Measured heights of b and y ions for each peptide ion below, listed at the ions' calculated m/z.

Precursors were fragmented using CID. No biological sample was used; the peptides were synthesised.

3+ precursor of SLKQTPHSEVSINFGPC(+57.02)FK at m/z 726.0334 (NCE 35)
227.610 3 y3++
229.142 1 b4++
276.136 3 y4++
294.181 8 y2
328.192 1 b6++
329.218 2 b3
378.181 2 y6++
396.722 21 b7++
435.202 5 y7++
440.238 27 b8++
454.212 15 y3
457.277 18 b4
504.759 38 b9++
535.260 4 y9++
551.265 58 y4
554.293 56 b10++
558.325 19 b5
597.809 24 b11++
608.286 84 y5
649.316 6 y11++
654.351 68 b12++
655.377 30 b6
711.373 61 b13++
755.354 48 y6
761.361 24 y13++
784.907 46 b14++
792.436 15 b7
809.888 45 y14++
813.418 47 b15++
860.412 17 y15++
861.944 9 b16++
869.397 94 y7
879.468 6 b8
924.441 46 y16++
941.959 9 b17++
982.482 35 y8
988.488 100 y17++
1008.511 9 b9
1015.494 22 b18++
1045.030 2 y18++
1069.514 88 y9
1107.579 8 b10
1168.582 29 y10
1194.611 5 b11
1297.625 14 y11
1307.695 3 b12
1384.657 16 y12
1421.738 1 b13
1521.715 1 y13
1625.828 1 b15

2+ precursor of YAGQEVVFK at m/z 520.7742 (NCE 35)
147.113 1 y1
235.108 28 b2
292.129 3 b3
294.181 17 y2
311.184 1 y5++
375.213 1 y6++
393.250 12 y3
403.724 3 y7++
420.188 5 b4
439.243 2 y8++
492.318 9 y4
549.230 3 b5
621.361 15 y5
648.299 6 b6
747.367 12 b7
749.419 6 y6
806.441 100 y7
877.478 16 y8
894.436 6 b8

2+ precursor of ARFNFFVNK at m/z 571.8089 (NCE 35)
228.146 2 b2
245.132 1 b4++
254.150 1 y4++
261.156 30 y2
318.666 1 b5++
360.224 11 y3
375.214 1 b3
384.706 1 y6++
392.200 3 b6++
441.735 2 b7++
458.240 1 y7++
489.257 7 b4
498.756 1 b8++
507.293 10 y4
536.290 2 y8++
636.325 23 b5
654.361 3 y5
768.404 3 y6
783.394 51 b6
882.462 100 b7
915.472 7 y7
996.505 32 b8
1071.573 1 y8

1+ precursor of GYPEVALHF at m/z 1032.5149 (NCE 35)
303.145 5 y2
318.145 1 b3
416.229 6 y3
447.187 1 b4
487.266 10 y4
546.256 3 b5
586.335 8 y5
617.293 10 b6
715.377 1 y6
730.377 23 b7
812.430 42 y7
867.436 100 b8
975.493 1 y8